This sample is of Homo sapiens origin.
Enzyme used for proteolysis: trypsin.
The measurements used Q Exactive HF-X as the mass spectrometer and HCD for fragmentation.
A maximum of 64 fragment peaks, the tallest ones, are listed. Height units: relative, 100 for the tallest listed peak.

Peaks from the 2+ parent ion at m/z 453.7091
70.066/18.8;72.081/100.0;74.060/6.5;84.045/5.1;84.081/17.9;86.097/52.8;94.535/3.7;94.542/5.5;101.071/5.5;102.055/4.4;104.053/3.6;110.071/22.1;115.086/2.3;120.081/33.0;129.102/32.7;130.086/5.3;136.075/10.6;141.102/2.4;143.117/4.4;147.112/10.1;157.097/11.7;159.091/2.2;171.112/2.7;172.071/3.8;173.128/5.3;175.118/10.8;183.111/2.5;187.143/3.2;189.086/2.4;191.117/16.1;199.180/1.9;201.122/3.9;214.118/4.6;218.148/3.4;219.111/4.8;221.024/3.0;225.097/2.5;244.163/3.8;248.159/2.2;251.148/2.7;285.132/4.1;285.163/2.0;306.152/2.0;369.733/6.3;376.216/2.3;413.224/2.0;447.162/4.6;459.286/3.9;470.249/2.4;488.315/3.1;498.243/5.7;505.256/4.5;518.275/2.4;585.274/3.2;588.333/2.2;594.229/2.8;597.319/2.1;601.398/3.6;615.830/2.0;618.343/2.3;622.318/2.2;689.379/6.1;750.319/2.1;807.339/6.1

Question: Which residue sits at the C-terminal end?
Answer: It is cysteine (C).

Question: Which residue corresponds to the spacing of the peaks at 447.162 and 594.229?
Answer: Gap 147.067: phenylalanine (F), residue mass 147.068.

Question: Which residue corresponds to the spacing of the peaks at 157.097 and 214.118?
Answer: The interval measures 57.021 and matches glycine (G), residue mass 57.021.

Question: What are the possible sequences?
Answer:
#1 VGGVFHSTC: 0.99

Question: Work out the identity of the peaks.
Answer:
V immonium: 72.08
F immonium: 120.08
a2: 129.10
H immonium: 110.07
b2: 157.10
T immonium: 74.06
y8: 807.34
b3: 214.12
y4: 447.16
int FH: 285.13
y5: 594.23
int HS: 225.10
int ST: 189.09
b6: 597.32
y7: 750.32

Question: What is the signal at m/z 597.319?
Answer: Ion b6 is the peak at m/z 597.319: the first 6 residues (VGGVFH), charge 1+.

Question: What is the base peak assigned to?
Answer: Assignment for m/z 72.081: V immonium, i.e. the immonium ion of valine.

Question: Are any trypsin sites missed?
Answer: Zero missed sites.

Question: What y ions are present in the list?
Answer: y4, y5, y7 and y8.